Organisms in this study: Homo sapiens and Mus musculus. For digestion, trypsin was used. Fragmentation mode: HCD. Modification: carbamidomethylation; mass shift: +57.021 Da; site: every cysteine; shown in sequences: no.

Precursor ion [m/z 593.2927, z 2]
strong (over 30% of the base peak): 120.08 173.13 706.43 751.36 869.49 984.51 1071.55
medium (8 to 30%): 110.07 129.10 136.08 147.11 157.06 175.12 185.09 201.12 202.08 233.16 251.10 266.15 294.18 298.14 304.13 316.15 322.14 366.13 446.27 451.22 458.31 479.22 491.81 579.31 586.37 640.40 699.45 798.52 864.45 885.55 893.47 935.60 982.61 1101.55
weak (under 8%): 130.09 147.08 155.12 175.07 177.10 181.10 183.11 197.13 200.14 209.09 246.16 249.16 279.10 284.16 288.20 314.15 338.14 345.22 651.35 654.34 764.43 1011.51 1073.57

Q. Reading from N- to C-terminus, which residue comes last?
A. Lysine, K.

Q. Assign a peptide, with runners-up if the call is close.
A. SSFIGDGDIFK
Reliability: 99%

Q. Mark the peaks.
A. imm F = 120.08, y1-H2O = 129.10, y1-NH3 = 130.09, a2 = 147.08, y1 = 147.11, b2-H2O = 157.06, b2 = 175.07, y2 = 294.18, b3-H2O = 304.13, b3 = 322.14, y5 = 579.31, y7 = 751.36, y8 = 864.45, y9 = 1011.51
Another precursor seems to contribute: LSDYLFTVAR (2+, m/z 592.82): y1 = 175.12, b2 = 201.12, y2 = 246.16, b3 = 316.15, y3 = 345.22, y4 = 446.27, b4 = 479.22, y6 = 706.43, y7 = 869.49, y8 = 984.51, y9 = 1071.55